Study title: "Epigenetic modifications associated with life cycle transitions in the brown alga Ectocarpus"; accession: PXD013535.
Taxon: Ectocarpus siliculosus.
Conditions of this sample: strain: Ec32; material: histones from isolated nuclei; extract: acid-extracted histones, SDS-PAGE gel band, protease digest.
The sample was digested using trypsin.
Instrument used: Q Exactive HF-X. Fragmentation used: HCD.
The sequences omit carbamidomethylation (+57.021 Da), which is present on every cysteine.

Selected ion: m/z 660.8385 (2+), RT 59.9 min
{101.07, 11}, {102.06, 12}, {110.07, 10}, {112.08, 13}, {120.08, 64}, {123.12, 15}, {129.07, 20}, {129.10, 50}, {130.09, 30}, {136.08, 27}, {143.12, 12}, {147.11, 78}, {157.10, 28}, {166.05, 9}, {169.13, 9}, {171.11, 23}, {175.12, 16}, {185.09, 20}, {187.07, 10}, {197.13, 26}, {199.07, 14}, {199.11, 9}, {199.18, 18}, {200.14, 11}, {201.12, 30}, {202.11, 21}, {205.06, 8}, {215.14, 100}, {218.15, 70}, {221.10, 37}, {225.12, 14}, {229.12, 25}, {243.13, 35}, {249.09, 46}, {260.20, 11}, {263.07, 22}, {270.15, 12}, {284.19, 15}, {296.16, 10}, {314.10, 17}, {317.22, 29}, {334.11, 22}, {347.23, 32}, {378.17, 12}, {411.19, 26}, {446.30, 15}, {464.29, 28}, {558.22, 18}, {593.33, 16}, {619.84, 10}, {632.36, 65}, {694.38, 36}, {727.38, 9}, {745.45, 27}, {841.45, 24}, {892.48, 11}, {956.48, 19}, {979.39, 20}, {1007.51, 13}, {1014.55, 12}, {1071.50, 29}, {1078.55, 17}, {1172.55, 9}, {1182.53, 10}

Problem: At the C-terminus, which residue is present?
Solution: K, that is, lysine.

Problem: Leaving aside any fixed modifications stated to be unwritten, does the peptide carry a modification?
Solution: Yes, it has oxidation on M5.

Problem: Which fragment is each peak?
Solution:
- 147.11: y1
- 260.20: y2
- 347.23: y3
- 446.30: y4
- 632.36: y6
- 745.45: y7
- 892.48: y8
- 1007.51: y9
- 1078.55: y10
- 243.13: b2
- 129.10: y1-H2O
- 130.09: y1-NH3
- 1014.55: y10-CH4SO
- 225.12: b2-H2O
- 296.16: b3-H2O
- 411.19: b4-H2O
- 558.22: b5-H2O
- 102.06: a1
- 215.14: a2
- 334.11: internal ADM(ox)

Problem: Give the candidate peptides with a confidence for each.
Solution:
1. ELADM(ox)IGEVSIK [confident]
Probable second peptide in the scan: M(ox)TDDFTEFVAK (2+), giving y2 218.15, b2 249.09, y3 317.22, y4 464.29, y5 593.33, y6 694.38, y7 841.45, y8 956.48, y9 1071.50, y10 1172.55